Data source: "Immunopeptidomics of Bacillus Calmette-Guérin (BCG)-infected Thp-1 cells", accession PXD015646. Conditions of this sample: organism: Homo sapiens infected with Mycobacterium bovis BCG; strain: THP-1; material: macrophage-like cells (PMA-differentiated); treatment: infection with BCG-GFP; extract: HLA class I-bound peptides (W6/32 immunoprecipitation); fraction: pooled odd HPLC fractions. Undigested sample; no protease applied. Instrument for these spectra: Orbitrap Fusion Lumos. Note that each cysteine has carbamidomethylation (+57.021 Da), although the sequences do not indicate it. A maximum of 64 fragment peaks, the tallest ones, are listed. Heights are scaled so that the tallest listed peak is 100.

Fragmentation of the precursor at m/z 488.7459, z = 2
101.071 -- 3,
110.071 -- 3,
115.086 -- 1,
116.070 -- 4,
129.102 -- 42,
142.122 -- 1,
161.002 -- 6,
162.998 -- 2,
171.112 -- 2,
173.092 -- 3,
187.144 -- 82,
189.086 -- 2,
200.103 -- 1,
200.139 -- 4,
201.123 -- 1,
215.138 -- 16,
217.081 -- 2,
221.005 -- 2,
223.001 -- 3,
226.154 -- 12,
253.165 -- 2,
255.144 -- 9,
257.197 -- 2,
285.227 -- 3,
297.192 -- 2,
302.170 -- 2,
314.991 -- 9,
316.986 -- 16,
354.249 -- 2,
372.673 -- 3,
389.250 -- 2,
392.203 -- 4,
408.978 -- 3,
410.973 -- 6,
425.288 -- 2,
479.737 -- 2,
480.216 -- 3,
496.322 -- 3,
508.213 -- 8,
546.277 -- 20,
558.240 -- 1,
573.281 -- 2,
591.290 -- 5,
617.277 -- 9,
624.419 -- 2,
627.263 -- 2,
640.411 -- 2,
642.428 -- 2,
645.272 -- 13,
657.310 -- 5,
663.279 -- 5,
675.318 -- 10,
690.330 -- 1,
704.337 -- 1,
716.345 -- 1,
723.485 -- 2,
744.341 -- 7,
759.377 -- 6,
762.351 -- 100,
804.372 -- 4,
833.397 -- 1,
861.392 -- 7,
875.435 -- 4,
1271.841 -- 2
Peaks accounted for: {"255.144": "y_2", "392.203": "y_3", "546.277": "y_5", "675.318": "y_6", "762.351": "y_7", "875.435": "y_8", "215.138": "b_2", "302.170": "b_3", "657.310": "y_6-H2O", "744.341": "y_7-H2O", "372.673": "y_7-H2O^2", "704.337": "b_7-H2O", "187.144": "a_2", "479.737": "prec-H2O^2", "189.086": "int(SE-CO)", "201.123": "int(LS)", "217.081": "int(SE)", "110.071": "immonium H"}
Proposed sequence: TLSEGPHHV
Chance of being right: 0.99
Mass error: -0.2 ppm
Share of listed intensity explained: 56%
Cleavages seen: 6 of 8
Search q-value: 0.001
Protein: Dynamin-like GTPase OPA1, mitochondrial (OPA1, O60313)
Protein positions: 330-338
Neutral mass: 975.477 Da
Order not fixed by the main ion series: G5-P6, H8-V9